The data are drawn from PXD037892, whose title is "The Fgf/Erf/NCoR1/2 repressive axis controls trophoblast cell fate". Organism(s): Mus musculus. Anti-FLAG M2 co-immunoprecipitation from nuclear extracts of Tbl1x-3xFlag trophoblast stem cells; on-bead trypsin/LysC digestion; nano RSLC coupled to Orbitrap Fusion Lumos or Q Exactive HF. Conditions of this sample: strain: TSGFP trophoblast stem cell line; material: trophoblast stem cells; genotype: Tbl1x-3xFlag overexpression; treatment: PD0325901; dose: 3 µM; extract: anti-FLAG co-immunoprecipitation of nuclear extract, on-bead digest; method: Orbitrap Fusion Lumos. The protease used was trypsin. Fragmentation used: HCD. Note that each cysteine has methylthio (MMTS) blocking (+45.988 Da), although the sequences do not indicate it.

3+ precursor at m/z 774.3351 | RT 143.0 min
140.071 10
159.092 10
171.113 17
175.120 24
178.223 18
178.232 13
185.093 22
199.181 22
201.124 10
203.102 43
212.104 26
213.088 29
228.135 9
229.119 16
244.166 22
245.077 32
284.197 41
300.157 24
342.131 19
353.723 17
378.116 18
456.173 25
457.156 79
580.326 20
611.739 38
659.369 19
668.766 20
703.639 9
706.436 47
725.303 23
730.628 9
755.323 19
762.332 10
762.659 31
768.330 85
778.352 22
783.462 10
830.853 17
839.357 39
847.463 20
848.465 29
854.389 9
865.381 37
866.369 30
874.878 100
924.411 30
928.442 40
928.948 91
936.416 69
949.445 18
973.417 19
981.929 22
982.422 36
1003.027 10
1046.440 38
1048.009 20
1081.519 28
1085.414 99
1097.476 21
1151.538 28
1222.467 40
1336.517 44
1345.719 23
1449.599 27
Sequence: QTEDVAEVLNHCASSNWSER
Estimated confidence: 99%
PTMs: only the fixed ones; Elemental formula: C94H145N29O36S2; Precursor error: -0.6 ppm; Cleavages seen: 13 of 19; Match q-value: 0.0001; Source protein: CLIP-associating protein 1 (Clasp1, Q80TV8); Protein positions: 850-869; Order not fixed by the main ion series: Q1-T2, E7-V8, S15-E19
Ion assignments:
140.071 10 unassigned
159.092 10 Imm-W
171.113 17 internal-VA
175.120 24 y1+
178.223 18 unassigned
178.232 13 unassigned
185.093 22 unassigned
199.181 22 unassigned
201.124 10 internal-EV-CO
203.102 43 unassigned
212.104 26 b2-H2O+
213.088 29 b2-NH3+
228.135 9 internal-LN
229.119 16 internal-EV
244.166 22 unassigned
245.077 32 internal-ED
284.197 41 unassigned
300.157 24 internal-VAE
342.131 19 b3-NH3+
353.723 17 unassigned
378.116 18 unassigned
456.173 25 b4-H2O+
457.156 79 b4-NH3+
580.326 20 unassigned
611.739 38 y10++
659.369 19 unassigned
668.766 20 y11++
703.639 9 unassigned
706.436 47 unassigned
725.303 23 y12++
730.628 9 unassigned
755.323 19 b7-H2O+
762.332 10 unassigned
762.659 31 unassigned
768.330 85 prec-H2O+++
778.352 22 y6+
783.462 10 unassigned
830.853 17 y14-NH3++
839.357 39 y14++
847.463 20 unassigned
848.465 29 unassigned
854.389 9 b8-H2O+
865.381 37 y7+
866.369 30 y15-NH3++
874.878 100 y15++
924.411 30 y16++
928.442 40 unassigned
928.948 91 unassigned
936.416 69 y8+
949.445 18 unassigned
973.417 19 y17-NH3++
981.929 22 y17++
982.422 36 y17++ 13C
1003.027 10 unassigned
1046.440 38 y18++
1048.009 20 unassigned
1081.519 28 b10-H2O+
1085.414 99 y9+
1097.476 21 unassigned
1151.538 28 unassigned
1222.467 40 y10+
1336.517 44 y11+
1345.719 23 unassigned
1449.599 27 y12+